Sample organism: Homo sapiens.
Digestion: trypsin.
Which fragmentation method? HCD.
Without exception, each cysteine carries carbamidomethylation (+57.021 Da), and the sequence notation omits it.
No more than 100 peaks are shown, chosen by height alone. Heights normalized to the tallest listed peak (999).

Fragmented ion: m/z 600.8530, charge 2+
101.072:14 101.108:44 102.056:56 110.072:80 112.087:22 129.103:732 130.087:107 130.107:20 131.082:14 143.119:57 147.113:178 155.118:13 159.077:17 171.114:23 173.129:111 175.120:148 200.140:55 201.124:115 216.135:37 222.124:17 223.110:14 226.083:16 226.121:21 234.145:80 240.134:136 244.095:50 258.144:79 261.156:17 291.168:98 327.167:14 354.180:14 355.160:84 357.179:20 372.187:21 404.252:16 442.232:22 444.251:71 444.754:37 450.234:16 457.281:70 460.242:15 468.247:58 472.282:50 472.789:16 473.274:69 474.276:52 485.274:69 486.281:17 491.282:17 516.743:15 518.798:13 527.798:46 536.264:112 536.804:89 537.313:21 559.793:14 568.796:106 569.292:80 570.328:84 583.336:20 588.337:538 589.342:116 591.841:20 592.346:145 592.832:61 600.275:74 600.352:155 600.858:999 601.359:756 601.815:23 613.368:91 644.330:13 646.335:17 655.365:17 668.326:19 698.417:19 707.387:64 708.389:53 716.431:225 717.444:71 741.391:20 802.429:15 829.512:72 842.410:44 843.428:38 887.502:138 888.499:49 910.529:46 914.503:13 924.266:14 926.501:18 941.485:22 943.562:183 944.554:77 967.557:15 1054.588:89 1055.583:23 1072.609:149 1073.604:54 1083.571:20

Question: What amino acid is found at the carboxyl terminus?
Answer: Lysine, written K.

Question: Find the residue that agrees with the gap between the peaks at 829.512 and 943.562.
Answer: The peaks are 114.050 apart, matching asparagine (N) with residue mass 114.043.

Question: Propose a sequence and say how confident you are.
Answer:
1. KENIKPSLGSK 0.99

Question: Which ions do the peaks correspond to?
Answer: a1 101.108 | imm(E) 102.056 | y1-H2O 129.103 | y1-NH3 130.087 | y1-H2O M+1 130.107 | LG-CO internal 143.119 | y1 147.113 | LG internal 171.114 | SL-CO internal 173.129 | SL internal 201.124 | y2-H2O 216.135 | EN-H2O internal 226.083 | y2 234.145 | b2-H2O 240.134 | EN internal 244.095 | b2 258.144 | y3 291.168 | b3-H2O 354.180 | b3-NH3 355.160 | ENI internal 357.179 | b3 372.187 | y4 404.252 | PSLGS internal 442.232 | b4-NH3 468.247 | y9^2 472.282 | y9^2 M+1 472.789 | y5-H2O 473.274 | b4 485.274 | b4 M+1 486.281 | y5 491.282 | b10-H2O^2 518.798 | b10^2 527.798 | y10^2 536.804 | y6-H2O 570.328 | y6 588.337 | y6 M+1 589.342 | parent-H2O^2 591.841 | parent-NH3^2 592.346 | b5 613.368 | y7-H2O 698.417 | y7 716.431 | y8 829.512 | b8 910.529 | y9 943.562 | b9 967.557 | b10 1054.588 | b10 M+1 1055.583 | y10 1072.609 | y10 M+1 1073.604

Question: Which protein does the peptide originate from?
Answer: AT-rich interactive domain-containing protein 4B (ARID4B, Q4LE39), residues 462 to 472.